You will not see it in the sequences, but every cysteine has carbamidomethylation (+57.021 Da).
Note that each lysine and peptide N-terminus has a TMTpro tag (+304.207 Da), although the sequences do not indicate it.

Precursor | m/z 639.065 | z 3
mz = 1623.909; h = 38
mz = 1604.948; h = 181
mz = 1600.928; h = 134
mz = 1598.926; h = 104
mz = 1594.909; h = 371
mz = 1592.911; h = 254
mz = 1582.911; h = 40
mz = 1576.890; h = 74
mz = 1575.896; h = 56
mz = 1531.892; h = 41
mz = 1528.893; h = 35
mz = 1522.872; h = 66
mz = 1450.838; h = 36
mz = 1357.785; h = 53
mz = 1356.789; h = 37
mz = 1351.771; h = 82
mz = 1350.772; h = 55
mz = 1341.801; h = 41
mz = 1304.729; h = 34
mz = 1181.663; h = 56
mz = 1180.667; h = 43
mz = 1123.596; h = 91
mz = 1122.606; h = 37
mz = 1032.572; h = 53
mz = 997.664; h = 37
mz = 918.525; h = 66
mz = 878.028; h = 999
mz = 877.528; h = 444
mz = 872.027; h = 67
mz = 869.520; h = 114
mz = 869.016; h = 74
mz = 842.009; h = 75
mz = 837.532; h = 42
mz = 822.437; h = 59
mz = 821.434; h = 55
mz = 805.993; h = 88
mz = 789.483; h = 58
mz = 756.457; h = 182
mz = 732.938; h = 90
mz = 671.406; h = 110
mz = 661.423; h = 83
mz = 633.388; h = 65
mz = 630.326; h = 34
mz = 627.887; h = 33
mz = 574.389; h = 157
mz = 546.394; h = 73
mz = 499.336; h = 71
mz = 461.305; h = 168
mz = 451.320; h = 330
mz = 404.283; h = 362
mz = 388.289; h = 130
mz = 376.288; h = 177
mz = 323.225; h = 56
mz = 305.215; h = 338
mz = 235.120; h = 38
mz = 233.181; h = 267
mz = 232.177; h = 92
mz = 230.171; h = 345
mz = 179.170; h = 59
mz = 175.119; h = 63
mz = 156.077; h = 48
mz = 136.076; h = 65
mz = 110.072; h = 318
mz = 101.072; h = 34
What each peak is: 451.320 is y1 +K | 997.664 is y3 +NK | 499.336 is y3 2+ | 627.887 is y5 2+ +QE | 1341.801 is y6 +S | 671.406 is y6 2+ | 756.457 is y8 2+ +GI | 404.283 is b1 +V | 461.305 is b2 +G | 574.389 is b3 +I | 661.423 is b4 +S | 789.483 is b5 +Q | 918.525 is b6 +E | 1032.572 is b7 +N | 732.938 is b8 2+ +K | 376.288 is a1 | 546.394 is a3 | 633.388 is precursor-NH3 3+ | 101.072 is Q immonium | 305.215 is tag ion
Leading candidate: VGISQENKK
Confidence in the match: confident
PTMs: only the fixed ones
Chemical formula: C66[13C]21H150N16[15N]6O24
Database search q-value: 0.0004
From protein: PSME3-interacting protein (PSME3IP1, Q9GZU8)
Neutral mass: 1914.173 Da
Residues whose order the peaks leave open: none

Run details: The sample analysed here came from Homo sapiens. Sample details: material: cells; health: childhood B cell precursor acute lymphoblastic leukemia; extract: soluble protein after heat treatment; fraction: 55. Cleavage enzyme: trypsin. Measured on Q Exactive HF (HCD).